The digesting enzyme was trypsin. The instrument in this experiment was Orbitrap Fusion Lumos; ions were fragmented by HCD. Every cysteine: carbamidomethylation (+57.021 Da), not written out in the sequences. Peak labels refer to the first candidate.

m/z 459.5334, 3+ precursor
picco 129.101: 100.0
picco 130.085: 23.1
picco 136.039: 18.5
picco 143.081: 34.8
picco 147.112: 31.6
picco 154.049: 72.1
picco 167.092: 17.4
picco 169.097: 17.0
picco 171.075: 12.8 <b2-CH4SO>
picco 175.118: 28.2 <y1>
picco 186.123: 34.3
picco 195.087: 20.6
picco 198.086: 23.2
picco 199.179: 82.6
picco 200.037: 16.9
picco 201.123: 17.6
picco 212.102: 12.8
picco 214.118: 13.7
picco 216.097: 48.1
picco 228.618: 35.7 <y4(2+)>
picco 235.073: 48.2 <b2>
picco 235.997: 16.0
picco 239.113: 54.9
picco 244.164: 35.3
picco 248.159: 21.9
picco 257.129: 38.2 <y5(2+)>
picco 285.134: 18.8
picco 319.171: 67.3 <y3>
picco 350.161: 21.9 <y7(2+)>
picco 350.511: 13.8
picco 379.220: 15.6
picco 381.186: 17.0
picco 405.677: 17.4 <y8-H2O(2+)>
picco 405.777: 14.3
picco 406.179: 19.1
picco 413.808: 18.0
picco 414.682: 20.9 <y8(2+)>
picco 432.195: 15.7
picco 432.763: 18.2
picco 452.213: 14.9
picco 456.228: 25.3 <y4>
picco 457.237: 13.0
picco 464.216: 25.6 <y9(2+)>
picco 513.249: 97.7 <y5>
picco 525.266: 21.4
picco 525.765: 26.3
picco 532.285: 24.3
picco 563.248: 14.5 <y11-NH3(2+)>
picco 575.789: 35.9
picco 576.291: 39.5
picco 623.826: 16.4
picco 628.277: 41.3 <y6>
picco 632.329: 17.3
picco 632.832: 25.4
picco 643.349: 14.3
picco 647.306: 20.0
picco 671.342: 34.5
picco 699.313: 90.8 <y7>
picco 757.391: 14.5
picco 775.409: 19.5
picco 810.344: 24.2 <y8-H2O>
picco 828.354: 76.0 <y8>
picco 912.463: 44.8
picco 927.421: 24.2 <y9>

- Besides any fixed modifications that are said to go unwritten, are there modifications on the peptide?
  Yes, this peptide carries oxidation on M2.

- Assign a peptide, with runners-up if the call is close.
  SM(+15.99)TNVEADGHSGR 99%

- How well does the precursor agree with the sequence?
  The calculated m/z comes out at 459.5335, for an error of -0.2 ppm.